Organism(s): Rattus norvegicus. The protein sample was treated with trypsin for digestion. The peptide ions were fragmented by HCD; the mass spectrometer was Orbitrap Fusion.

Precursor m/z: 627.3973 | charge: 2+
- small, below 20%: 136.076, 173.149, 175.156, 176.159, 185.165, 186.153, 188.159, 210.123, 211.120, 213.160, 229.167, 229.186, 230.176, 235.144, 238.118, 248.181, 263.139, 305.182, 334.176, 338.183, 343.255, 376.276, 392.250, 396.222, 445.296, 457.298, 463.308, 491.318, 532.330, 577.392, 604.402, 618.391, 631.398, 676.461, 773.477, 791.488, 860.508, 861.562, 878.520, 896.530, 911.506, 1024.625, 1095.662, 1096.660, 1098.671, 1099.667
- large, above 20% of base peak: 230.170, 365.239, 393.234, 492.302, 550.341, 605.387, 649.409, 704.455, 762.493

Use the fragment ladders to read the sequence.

With a charge of 2+, the precursor at m/z 627.3973 amounts to 1252.780 Da as a neutral molecule.

y-ion series, C-terminus onward, starting at 19.018 (water plus a proton):
y1 376.276: +357.258 = K(+229.16)
y2 463.308: +87.032 = S
y3 550.341: +87.033 = S
y4 649.409: +99.068 = V
y5 762.493: +113.084 = L/I
y6 861.562: +99.069 = V
Gap from the last y ion to MH+: 392.23 = Y with the terminal +229.16

b series (read from the N-terminus; start 1.007, a proton):
b1 393.234: +392.227 = Y with the terminal +229.16
b2 492.302: +99.068 = V
b3 605.387: +113.085 = L/I
b4 704.455: +99.068 = V
b5 791.488: +87.033 = S
b6 878.520: +87.032 = S
From the final b ion to the full peptide (MH+, water subtracted): 357.26 = K(+229.16)

The assignment is [TMT6plex]-YVIVSSK[TMT6plex], and calculation gives its mass as 1252.780 Da. The masses do not tell L from I, so that choice is not read from the ladders.

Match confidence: high
Fragment matches: 376.276 (y1+) | 463.308 (y2+) | 550.341 (y3+) | 649.409 (y4+) | 762.493 (y5+) | 861.562 (y6+) | 393.234 (b1+) | 492.302 (b2+) | 605.387 (b3+) | 704.455 (b4+) | 791.488 (b5+) | 878.520 (b6+) | 445.296 (y2-H2O+) | 532.330 (y3-H2O+) | 631.398 (y4-H2O+) | 773.477 (b5-H2O+) | 860.508 (b6-H2O+) | 365.239 (a1+) | 577.392 (a3+) | 676.461 (a4+) | 618.391 (prec-H2O++) | 185.165 (int(VI-CO)) | 213.160 (int(VI)) | 136.076 (Y immonium) | 230.170 (tag ion)